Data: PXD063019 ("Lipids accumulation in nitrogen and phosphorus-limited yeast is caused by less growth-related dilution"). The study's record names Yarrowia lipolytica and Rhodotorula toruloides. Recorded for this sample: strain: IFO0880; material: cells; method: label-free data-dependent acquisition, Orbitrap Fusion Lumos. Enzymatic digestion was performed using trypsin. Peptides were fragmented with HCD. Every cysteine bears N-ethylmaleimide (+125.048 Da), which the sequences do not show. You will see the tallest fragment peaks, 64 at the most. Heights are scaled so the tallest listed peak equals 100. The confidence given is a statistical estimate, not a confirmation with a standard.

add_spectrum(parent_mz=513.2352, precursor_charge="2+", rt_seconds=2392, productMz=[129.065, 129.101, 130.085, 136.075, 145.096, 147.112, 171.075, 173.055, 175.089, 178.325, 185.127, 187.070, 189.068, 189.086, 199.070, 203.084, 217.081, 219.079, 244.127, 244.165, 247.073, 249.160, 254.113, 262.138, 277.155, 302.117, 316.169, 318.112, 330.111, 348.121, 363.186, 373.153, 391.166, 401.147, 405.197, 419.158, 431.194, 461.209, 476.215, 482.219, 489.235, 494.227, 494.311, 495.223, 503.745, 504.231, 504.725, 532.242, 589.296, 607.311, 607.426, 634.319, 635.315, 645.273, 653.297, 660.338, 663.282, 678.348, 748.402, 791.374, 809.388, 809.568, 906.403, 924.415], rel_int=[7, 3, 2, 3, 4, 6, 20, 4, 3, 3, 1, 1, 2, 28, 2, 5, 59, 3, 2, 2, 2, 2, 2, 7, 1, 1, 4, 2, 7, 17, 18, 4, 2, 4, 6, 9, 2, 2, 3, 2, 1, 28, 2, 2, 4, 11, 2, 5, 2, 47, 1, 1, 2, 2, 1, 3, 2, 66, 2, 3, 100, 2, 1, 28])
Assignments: {"809.388": "y7", "678.348": "y6", "217.081": "b2", "607.311": "y5", "494.227": "y4", "189.086": "a2", "924.415": "y8", "363.186": "y3", "348.121": "b3", "504.231": "precursor-18^2", "419.158": "b4", "330.111": "b3-18", "262.138": "y2", "405.197": "y7^2", "147.112": "y1", "203.084": "internal MA", "532.242": "b5", "316.169": "internal MAL", "401.147": "b4-18", "129.101": "y1-18", "476.215": "y4-18", "175.089": "internal MA-28", "791.374": "y7-18", "219.079": "internal DM-28", "660.338": "y6-18", "130.085": "y1-17", "663.282": "b6", "318.112": "internal DMA", "589.296": "y5-18", "247.073": "internal DM", "391.166": "a4", "199.070": "b2-18", "431.194": "internal DMAL", "244.127": "y2-18", "504.725": "precursor-17^2", "645.273": "b6-18", "185.127": "internal AL", "906.403": "y8-18"}
Proposed peptides: {"TDMALMTDK": "near certain"}
Mods: none | Elemental formula: C41H72N10O16S2 | Calculated monoisotopic mass: 1024.4569 Da | Precursor error: -1.0 ppm | Explained intensity: 86% | Cleavages seen: 8 of 8